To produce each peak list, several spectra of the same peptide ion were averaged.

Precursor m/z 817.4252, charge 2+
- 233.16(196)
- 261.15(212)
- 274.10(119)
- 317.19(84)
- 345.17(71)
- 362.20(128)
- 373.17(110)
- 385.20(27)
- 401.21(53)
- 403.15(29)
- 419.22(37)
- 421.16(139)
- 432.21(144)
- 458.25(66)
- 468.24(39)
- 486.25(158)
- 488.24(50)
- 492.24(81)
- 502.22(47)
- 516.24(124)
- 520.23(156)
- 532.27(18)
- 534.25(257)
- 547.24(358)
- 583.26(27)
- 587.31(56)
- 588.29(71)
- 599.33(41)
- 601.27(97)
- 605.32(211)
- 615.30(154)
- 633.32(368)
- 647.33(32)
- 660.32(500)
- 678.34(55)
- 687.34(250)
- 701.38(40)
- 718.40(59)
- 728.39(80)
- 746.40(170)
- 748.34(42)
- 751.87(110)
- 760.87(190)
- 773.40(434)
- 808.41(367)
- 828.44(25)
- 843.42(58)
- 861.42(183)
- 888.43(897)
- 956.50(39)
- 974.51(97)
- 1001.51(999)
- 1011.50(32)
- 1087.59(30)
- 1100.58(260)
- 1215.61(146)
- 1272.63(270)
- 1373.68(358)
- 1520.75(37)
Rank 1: IFTGDVLDLLDDAAR (firm, 99%)
Formula: C72H116N18O25
Theoretical neutral mass: 1632.8359 Da
Intensity explained: 88%
Residues whose order the peaks leave open: A13-R15
Peak annotations:
- 233.16(196) "a2"
- 261.15(212) "b2"
- 274.10(119) "int(TGD)"
- 317.19(84) "y3"
- 345.17(71) "?"
- 362.20(128) "b3"
- 373.17(110) "int(TGDV)"
- 385.20(27) "int(GDVL)"
- 401.21(53) "b4-H2O"
- 403.15(29) "?"
- 419.22(37) "b4"
- 421.16(139) "int(FTGD)"
- 432.21(144) "y4"
- 458.25(66) "?"
- 468.24(39) "?"
- 486.25(158) "?"
- 488.24(50) "?"
- 492.24(81) "?"
- 502.22(47) "?"
- 516.24(124) "b5-H2O"
- 520.23(156) "?"
- 532.27(18) "?"
- 534.25(257) "b5"
- 547.24(358) "y5"
- 583.26(27) "?"
- 587.31(56) "?"
- 588.29(71) "?"
- 599.33(41) "?"
- 601.27(97) "?"
- 605.32(211) "a6"
- 615.30(154) "b6-H2O"
- 633.32(368) "b6"
- 647.33(32) "?"
- 660.32(500) "y6"
- 678.34(55) "y13-H2O^2+"
- 687.34(250) "y13^2+"
- 701.38(40) "?"
- 718.40(59) "a7"
- 728.39(80) "b7-H2O"
- 746.40(170) "b7"
- 748.34(42) "?"
- 751.87(110) "y14-H2O^2+"
- 760.87(190) "y14^2+"
- 773.40(434) "y7"
- 808.41(367) "precursor-H2O^2+"
- 828.44(25) "?"
- 843.42(58) "b8-H2O"
- 861.42(183) "b8"
- 888.43(897) "y8"
- 956.50(39) "b9-H2O"
- 974.51(97) "b9"
- 1001.51(999) "y9"
- 1011.50(32) "?"
- 1087.59(30) "b10"
- 1100.58(260) "y10"
- 1215.61(146) "y11"
- 1272.63(270) "y12"
- 1373.68(358) "y13"
- 1520.75(37) "y14"

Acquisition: Species of origin: Zea mays. Fragmented by CID.